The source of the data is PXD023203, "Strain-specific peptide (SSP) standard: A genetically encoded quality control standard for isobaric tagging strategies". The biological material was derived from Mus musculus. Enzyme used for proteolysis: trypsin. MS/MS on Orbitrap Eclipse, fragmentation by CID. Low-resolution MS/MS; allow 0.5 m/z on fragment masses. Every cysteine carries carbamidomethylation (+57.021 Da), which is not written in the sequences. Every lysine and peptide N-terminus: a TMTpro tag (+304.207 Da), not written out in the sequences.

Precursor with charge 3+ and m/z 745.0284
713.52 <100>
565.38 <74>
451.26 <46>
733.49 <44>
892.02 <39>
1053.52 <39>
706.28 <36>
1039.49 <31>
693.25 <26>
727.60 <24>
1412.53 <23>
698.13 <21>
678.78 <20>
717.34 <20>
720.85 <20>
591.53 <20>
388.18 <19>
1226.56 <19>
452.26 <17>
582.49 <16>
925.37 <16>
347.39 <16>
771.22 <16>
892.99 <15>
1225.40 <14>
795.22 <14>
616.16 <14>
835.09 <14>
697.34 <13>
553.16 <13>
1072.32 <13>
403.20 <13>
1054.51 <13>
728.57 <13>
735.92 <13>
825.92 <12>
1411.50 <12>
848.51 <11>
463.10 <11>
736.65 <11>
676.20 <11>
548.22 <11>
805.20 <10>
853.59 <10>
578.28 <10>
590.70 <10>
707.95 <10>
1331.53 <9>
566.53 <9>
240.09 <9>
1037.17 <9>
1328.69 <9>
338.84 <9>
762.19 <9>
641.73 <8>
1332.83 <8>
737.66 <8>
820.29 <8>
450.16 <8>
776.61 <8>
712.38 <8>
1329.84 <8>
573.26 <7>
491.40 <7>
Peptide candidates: {"WTSDMQGDGEEQNK": 0.99}
Molecular formula: C81[13C]14H147N21[15N]4O34S; Calculated monoisotopic mass: 2232.0614 Da; Backbone bonds with an ion: 9 of 13; Protein match: 14-3-3 protein epsilon (Ywhae, P62259); Position in protein: 231-244; Taxon: Mus musculus; Residues whose order the peaks leave open: T2-M5, G7-D8
Ions assigned:
347.39 → y3(2+)
451.26 → y1
452.26 → y1+i
463.10 → a1 or b5(2+)
491.40 → b1
548.22 → y2-NH3
565.38 → y2
566.53 → y2+i
590.70 → y8(2+)
641.73 → b9(2+)
693.25 → y3
697.34 → b10-H2O(2+)
706.28 → b10(2+)
771.22 → b11(2+)
825.92 → b12-H2O(2+)
835.09 → b12(2+)
892.02 → b13(2+)
925.37 → b5
1053.52 → b6
1054.51 → b6+i
1225.40 → b8
1411.50 → b10